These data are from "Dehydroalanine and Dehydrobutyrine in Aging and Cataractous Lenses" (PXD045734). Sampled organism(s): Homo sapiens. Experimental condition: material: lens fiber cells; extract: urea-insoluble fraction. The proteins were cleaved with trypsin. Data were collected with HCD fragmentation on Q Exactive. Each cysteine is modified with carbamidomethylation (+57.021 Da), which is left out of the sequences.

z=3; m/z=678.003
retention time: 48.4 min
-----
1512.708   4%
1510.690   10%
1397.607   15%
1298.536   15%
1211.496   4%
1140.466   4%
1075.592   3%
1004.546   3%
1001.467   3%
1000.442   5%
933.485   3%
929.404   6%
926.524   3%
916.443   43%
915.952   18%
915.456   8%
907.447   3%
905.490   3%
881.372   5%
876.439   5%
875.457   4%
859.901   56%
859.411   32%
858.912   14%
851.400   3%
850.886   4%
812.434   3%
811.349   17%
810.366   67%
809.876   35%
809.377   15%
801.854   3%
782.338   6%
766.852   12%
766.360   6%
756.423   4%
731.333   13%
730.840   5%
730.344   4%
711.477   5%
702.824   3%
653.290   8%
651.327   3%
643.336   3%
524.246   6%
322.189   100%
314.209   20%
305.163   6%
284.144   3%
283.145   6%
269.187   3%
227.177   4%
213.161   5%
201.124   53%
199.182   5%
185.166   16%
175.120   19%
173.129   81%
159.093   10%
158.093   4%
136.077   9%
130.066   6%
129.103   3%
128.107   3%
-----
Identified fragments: [(175.120, "y1 +R"), (322.189, "y2 +F"), (651.327, "y5 +QSN"), (702.824, "y11++"), (731.333, "y12++ +G"), (766.852, "y13++ +A"), (810.366, "y14++ +S"), (859.901, "y15++ +V"), (916.443, "y16++ +I"), (201.124, "b2 +SI"), (314.209, "b3 +I"), (158.093, "y1-NH3"), (305.163, "y2-NH3"), (801.854, "y14-NH3++"), (907.447, "y16-H2O++"), (173.129, "a2"), (185.166, "int. IV-CO"), (199.182, "int. II-CO"), (213.161, "int. IV"), (227.177, "int. II"), (284.144, "int. PW"), (159.093, "immonium W")]
Peptide matches:
1) SIIVSAGPWVAFEQSNFR plus an aluminium ion in place of three protons (+23.958 Da), site not determined (prob. 90%)
Protein: Beta-crystallin B1 (CRYBB1, P53674)
Residues: 93-110
Observed mass: 2030.987 Da